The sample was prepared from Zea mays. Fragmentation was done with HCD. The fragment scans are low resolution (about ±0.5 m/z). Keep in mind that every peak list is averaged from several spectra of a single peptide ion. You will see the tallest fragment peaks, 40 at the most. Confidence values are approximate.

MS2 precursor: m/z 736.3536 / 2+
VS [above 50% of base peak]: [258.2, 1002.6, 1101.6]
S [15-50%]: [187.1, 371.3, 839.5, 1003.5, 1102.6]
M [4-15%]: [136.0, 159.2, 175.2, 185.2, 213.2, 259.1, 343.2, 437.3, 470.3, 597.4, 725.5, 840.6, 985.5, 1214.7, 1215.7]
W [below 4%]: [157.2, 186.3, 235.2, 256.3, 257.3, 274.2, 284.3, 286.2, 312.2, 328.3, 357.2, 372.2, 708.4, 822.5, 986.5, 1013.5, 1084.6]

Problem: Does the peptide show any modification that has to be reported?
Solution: Yes, carbamidomethylation on C9.

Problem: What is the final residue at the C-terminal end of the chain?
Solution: Arginine (R)

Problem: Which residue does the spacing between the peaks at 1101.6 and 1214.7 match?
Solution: The interval measures 113.1 and matches leucine or isoleucine (L/I), residue mass 113.1.

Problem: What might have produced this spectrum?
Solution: DAALVYNQC[Carbamidomethyl]YVR (0.99)

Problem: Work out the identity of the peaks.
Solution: 136.0 (immonium Y), 157.2 (y1-H2O), 159.2 (a2), 175.2 (y1), 187.1 (b2), 256.3 (y2-H2O), 257.3 (y2-NH3), 258.2 (b3), 274.2 (y2), 343.2 (a4), 371.3 (b4), 372.2 (b4 isotope), 437.3 (y3), 470.3 (b5), 597.4 (y4), 708.4 (y5-NH3), 725.5 (y5), 822.5 (y6-NH3), 839.5 (y6), 840.6 (y6 isotope), 985.5 (y7-NH3), 986.5 (y7-NH3 isotope), 1002.6 (y7), 1003.5 (y7 isotope), 1084.6 (y8-NH3), 1101.6 (y8), 1102.6 (y8 isotope), 1214.7 (y9), 1215.7 (y9 isotope)

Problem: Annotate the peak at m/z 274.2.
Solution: The signal at m/z 274.2 is annotated y2: the last 2 residues (VR), charge 1+.

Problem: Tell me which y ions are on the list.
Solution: y1, y2, y3, y4, y5, y6, y7, y8 and y9.